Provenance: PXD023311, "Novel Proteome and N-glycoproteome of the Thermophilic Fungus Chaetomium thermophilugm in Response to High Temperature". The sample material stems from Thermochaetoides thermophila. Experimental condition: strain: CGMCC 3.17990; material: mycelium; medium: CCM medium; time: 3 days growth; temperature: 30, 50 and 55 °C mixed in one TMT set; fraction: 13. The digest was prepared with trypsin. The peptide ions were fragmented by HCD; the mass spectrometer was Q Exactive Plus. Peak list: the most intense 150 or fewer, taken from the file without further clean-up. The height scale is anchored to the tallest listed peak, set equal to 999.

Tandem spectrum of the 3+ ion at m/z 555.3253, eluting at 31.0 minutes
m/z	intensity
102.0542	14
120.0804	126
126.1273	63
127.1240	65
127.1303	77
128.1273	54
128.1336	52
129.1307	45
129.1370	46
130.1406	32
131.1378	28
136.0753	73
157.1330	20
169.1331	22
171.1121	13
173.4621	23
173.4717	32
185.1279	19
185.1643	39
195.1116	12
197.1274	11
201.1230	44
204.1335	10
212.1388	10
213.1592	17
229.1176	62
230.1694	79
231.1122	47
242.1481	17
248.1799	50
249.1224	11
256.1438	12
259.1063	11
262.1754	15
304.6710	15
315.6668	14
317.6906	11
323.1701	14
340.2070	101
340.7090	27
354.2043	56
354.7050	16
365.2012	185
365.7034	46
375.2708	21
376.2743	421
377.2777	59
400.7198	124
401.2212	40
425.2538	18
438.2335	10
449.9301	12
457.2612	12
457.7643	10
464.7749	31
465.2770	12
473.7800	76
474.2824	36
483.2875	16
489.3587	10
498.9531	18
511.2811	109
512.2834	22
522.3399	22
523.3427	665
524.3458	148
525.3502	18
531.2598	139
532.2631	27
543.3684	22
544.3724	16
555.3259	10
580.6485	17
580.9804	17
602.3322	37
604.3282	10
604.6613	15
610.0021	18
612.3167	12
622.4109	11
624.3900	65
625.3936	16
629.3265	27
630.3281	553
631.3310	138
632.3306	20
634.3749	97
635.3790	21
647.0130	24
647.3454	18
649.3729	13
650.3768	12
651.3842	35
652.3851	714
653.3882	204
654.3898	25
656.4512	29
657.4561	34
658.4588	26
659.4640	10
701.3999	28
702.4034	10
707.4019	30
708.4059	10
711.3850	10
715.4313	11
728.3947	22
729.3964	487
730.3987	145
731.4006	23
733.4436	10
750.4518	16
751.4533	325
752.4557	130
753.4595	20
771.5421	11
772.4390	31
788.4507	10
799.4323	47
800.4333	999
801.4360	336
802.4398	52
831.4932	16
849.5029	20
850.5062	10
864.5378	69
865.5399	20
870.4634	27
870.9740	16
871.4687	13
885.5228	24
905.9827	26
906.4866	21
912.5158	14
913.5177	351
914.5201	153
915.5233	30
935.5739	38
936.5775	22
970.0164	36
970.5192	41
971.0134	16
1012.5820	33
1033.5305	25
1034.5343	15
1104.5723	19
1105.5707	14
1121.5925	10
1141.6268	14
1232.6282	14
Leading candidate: (+229.16)-DGEVVALVEFK(+229.16) (very high, 99%)
PTMs: a TMT 6/10/11-plex tag on the N-terminus and a TMT 6/10/11-plex tag on K11 | Molecular formula: C71[13C]8H128N14[15N]2O22 | Calculated monoisotopic mass: 1662.9598 Da | Error: -3.4 ppm | From protein: U4/U6 snRNA-associated-splicing factor PRP24 (CTHT_0047040, G0S9S9)
Peaks accounted for:
  102.0542 imm(E)
  120.0804 imm(F)
  126.1273 reporter
  127.1240 reporter
  127.1303 reporter
  128.1273 reporter
  128.1336 reporter
  129.1307 reporter
  129.1370 reporter
  130.1406 reporter
  131.1378 reporter
  157.1330 AL-CO internal
  171.1121 VA internal
  185.1279 AL internal
  185.1643 LV-CO internal
  201.1230 EV-CO internal
  213.1592 LV internal
  229.1176 EV internal
  230.1694 cleaved tag
  262.1754 y(2)^2
  317.6906 y(3)-H2O^2
  376.2743 y(1)
  377.2777 y(1)+i
  523.3427 y(2)
  524.3458 y(2)+i
  525.3502 y(2)+2i
  531.2598 b(3)
  532.2631 b(3)+i
  555.3259 parent^3
  602.3322 a(4)
  612.3167 b(4)-H2O
  630.3281 b(4)
  631.3310 b(4)+i
  632.3306 b(4)+2i
  634.3749 y(3)-H2O
  635.3790 y(3)-H2O+i
  651.3842 y(10)-H2O^2
  652.3851 y(3)
  653.3882 y(3)+i
  654.3898 y(3)+2i
  701.3999 a(5)
  702.4034 a(5)+i
  711.3850 b(5)-H2O
  729.3964 b(5)
  730.3987 b(5)+i
  731.4006 b(5)+2i
  733.4436 y(4)-H2O
  751.4533 y(4)
  752.4557 y(4)+i
  753.4595 y(4)+2i
  772.4390 a(6)
  800.4333 b(6)
  801.4360 b(6)+i
  802.4398 b(6)+2i
  864.5378 y(5)
  865.5399 y(5)+i
  885.5228 a(7)
  913.5177 b(7)
  914.5201 b(7)+i
  915.5233 b(7)+2i
  935.5739 y(6)
  936.5775 y(6)+i
  1012.5820 b(8)
  1141.6268 b(9)